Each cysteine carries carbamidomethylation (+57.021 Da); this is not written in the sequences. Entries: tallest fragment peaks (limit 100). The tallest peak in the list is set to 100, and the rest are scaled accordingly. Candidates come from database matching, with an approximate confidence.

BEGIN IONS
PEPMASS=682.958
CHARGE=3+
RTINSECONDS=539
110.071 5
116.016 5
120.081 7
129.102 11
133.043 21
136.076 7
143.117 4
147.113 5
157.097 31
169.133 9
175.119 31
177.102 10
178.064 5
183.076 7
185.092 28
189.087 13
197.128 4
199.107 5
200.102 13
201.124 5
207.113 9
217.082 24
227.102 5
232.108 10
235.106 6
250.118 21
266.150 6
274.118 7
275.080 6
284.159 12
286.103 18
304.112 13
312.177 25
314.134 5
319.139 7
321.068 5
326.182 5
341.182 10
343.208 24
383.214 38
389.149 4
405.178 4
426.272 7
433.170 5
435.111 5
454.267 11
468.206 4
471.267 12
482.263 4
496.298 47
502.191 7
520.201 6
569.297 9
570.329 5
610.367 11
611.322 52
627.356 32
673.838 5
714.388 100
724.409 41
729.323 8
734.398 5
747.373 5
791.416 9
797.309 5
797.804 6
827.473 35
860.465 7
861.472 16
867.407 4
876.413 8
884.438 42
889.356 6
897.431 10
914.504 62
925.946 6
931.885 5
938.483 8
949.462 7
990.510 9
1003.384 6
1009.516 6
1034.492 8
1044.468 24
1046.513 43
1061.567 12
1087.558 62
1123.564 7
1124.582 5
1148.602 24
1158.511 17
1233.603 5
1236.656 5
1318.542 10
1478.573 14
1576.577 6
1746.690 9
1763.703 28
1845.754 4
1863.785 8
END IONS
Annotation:
175.119: y1 +R
312.177: y2 +H
383.214: y3 +A
496.298: y4 +L
611.322: y5 +D
724.409: y6 +L
884.438: y7 +C
1044.468: y8 +C
1158.511: y9 +N
1318.542: y10 +C
1478.573: y11 +C
797.309: y12^2+ +D
1763.703: y14 +GL
931.885: y15^2+ +V
185.092: b2 +SP
284.159: b3 +V
341.182: b4 +G
454.267: b5 +L
569.297: b6 +D
729.323: b7 +C
889.356: b8 +C
867.407: y7-NH3
1576.577: y12-NH3
1746.690: y14-NH3
1845.754: y15-NH3
266.150: b3-H2O
157.097: a2
426.272: a5
389.149: internal LDC
435.111: internal CCN
482.263: internal PVGLD
110.071: imm(H)
133.043: imm(C(cam))
797.804: y12^2+ isotope
Best hit: SPVGLDCCNCCLDLAHR
Confidence: 99%
Modified residues: only the fixed ones
Theoretical neutral mass: 2045.8540 Da
Precursor neutral mass: 2045.852 Da

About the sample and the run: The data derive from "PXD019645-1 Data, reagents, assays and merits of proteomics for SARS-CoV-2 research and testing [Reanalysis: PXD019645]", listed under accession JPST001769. Digestion protease: trypsin. Analysis was carried out on Orbitrap Fusion Lumos.